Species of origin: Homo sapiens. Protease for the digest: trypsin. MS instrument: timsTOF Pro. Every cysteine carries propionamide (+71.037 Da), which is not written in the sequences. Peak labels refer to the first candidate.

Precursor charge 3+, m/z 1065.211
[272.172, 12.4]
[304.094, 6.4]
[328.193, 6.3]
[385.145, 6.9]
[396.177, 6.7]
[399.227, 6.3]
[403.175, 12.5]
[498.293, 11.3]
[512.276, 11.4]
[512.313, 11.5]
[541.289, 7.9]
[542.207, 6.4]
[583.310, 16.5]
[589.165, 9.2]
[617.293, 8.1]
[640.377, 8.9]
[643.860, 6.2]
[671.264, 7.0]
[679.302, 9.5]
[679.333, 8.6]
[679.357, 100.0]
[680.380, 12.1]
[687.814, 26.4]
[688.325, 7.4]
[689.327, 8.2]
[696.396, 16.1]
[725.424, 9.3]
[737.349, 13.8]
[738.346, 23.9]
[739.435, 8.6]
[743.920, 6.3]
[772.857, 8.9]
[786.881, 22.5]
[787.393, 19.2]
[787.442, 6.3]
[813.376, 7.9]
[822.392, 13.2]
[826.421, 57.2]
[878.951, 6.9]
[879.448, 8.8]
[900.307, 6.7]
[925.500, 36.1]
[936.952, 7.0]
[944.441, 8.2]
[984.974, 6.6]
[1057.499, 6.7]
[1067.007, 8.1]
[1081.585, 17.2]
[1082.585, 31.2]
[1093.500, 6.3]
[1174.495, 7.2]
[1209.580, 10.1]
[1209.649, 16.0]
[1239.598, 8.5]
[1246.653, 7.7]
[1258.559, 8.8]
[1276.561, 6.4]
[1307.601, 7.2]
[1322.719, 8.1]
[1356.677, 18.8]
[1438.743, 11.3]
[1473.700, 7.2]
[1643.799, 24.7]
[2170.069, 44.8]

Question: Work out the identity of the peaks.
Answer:
- 272.172: y_2+
- 679.357: y_5+
- 826.421: y_6+
- 925.500: y_7+
- 1081.585: y_9+
- 541.289: y_9++
- 1209.649: y_10+
- 1322.719: y_11+
- 1246.653: y_22++
- 304.094: b_2+
- 944.441: b_8+
- 1174.495: b_10+
- 1473.700: b_13+
- 1643.799: b_15+
- 2170.069: b_20+
- 399.227: int(VIEG)

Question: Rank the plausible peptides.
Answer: CEVIEGLEDDTVVVALDLQGVVFPYFPR, 99%